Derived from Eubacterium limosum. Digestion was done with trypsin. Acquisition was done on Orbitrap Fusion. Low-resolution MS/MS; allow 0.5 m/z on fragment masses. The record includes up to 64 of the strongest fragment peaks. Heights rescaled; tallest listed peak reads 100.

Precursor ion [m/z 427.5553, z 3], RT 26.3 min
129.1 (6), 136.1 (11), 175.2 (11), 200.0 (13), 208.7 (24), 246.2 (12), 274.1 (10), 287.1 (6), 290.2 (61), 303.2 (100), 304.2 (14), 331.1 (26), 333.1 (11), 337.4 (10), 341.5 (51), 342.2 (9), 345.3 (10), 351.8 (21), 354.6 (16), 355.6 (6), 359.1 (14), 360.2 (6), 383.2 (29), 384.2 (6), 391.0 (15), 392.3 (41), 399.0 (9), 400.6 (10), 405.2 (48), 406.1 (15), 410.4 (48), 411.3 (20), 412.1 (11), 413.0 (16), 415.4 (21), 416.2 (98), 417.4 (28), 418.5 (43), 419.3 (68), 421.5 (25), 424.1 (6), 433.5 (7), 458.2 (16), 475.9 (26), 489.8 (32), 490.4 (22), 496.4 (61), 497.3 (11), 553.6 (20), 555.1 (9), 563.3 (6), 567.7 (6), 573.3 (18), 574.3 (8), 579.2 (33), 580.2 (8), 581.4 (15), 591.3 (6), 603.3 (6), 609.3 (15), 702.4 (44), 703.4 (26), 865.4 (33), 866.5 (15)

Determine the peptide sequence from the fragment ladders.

The 3+ precursor at m/z 427.5553 corresponds to a neutral mass of 1279.644 Da.

y ions in order from the C-terminus, measured from water plus a proton (19.018):
y1 175.2: +156.2 = R
y2 303.2: +128.0 = K/Q
y3 416.2: +113.0 = L/I
y4 579.2: +163.0 = Y
From the last y ion to the whole peptide (MH+): 701.5 = a gap of unknown composition

b ladder, starting at 1.007 for a proton, read from the N-terminus:
b ion 458.2: +457.2 = a gap of unknown composition
b ion 573.3: +115.1 = D
b ion 702.4: +129.1 = E
b ion 865.4: +163.0 = Y
What is left from the last b ion to MH+ less water: 397.2 = a gap of unknown composition

Sequence with mass gaps: [gap 457.2]DEYL(K/Q)R. Any L could be I.

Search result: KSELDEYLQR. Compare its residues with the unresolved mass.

KSEL accounts for the 457.2 gap (calc. 457.254).
Total: 1279.641 Da calculated, 1279.644 Da from the precursor.

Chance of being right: 99%
Fragment ions: 175.2 [y1+], 303.2 [y2+], 416.2 [y3+], 208.7 [y3++], 579.2 [y4+], 290.2 [y4++], 354.6 [y5++], 458.2 [b4+], 573.3 [b5+], 287.1 [b5++], 702.4 [b6+], 351.8 [b6++], 865.4 [b7+], 433.5 [b7++], 489.8 [b8++], 553.6 [b9++], 424.1 [b7-H2O++], 136.1 [immonium Y], 417.4 [y3+ 13C], 574.3 [b5+ 13C], 580.2 [y4+ 13C], 703.4 [b6+ 13C], 866.5 [b7+ 13C]